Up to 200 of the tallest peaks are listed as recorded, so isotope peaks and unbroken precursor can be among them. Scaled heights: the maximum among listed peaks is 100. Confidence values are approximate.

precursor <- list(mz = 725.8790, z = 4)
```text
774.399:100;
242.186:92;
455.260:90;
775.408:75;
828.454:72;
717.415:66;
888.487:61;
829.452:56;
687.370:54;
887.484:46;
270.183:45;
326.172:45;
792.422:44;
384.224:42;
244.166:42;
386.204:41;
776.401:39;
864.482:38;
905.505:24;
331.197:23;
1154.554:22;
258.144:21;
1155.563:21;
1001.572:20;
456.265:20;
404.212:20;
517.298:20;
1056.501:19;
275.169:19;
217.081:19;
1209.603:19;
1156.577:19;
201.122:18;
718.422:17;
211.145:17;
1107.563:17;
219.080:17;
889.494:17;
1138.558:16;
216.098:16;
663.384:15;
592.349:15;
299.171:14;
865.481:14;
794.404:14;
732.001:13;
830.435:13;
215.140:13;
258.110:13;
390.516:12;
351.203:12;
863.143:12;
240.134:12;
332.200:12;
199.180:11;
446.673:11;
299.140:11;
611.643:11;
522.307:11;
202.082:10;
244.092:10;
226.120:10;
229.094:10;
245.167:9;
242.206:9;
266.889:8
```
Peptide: (+57.02)-VLNALGEPIDGKGEIETNEFSLIEQK
Certainty: 0.40
Precursor neutral mass: 2899.487 Da
Fragment annotation: a2 242.186, y2-NH3 258.144, b2 270.183, y2 275.169, int. LNA 299.171, int. PID 326.172, b3 384.224, y3-H2O 386.204, y3 404.212, b4 455.260, b4 M+1 456.265, y4 517.298, y6 717.415, y6 M+1 718.422, y7 864.482, y7 M+1 865.481, y9 1107.563, y20++ 1138.558

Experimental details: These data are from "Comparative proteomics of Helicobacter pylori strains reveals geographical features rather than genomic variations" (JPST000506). Conditions of this sample: organism: Helicobacter pylori. Proteins were digested with trypsin.